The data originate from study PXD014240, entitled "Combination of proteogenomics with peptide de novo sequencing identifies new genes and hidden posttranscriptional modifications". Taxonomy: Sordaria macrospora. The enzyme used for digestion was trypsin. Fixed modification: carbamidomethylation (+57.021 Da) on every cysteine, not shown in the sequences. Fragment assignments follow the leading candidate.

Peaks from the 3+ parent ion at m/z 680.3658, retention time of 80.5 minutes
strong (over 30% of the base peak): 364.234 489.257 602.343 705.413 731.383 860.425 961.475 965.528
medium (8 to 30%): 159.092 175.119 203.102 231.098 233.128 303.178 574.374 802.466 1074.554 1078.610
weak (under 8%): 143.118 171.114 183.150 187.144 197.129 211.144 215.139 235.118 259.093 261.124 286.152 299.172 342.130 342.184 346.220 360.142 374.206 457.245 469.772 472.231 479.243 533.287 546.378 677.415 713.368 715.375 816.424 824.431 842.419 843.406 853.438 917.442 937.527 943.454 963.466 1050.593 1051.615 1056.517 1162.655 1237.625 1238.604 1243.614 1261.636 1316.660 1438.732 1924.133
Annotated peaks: 175.12 y1 +R; 303.18 y2 +Q; 489.26 y3 +W; 602.34 y4 +L; 731.38 y5 +E; 860.43 y6 +E; 961.48 y7 +T; 1074.55 y8 +I; 1237.63 y9 +Y; 364.23 b3 +LLH; 574.37 b5 +PI; 705.41 b6 +M; 802.47 b7 +P; 965.53 b8 +Y; 1078.61 b9 +I; 286.15 y2-NH3; 472.23 y3-NH3; 713.37 y5-H2O; 842.42 y6-H2O; 843.41 y6-NH3; 1316.66 y10-H2O; 346.22 b3-H2O; 546.38 a5; 677.42 a6; 937.53 a8; 183.15 int(PI-CO); 187.14 int(IT-CO); 197.13 int(IT-H2O); 203.10 int(TE-CO); 211.14 int(PI); 215.14 int(IT); 231.10 int(TE); 233.13 int(PY-CO); 235.12 int(HP); 259.09 int(EE); 261.12 int(PY); 342.13 int(TEE-H2O); 342.18 int(PIM); 360.14 int(TEE); 374.21 int(PYI); 479.24 int(HPIM); 159.09 Imm-W
Proposed sequence: LLHPIMPYITEELWQR
Certainty: 0.99
PTMs: none
Chemical formula: C96H147N23O24S
Precursor error: +2.2 ppm
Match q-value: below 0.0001
Source protein: Valine--tRNA ligase, mitochondrial (SMACR_05409, A0A8S8ZMW2)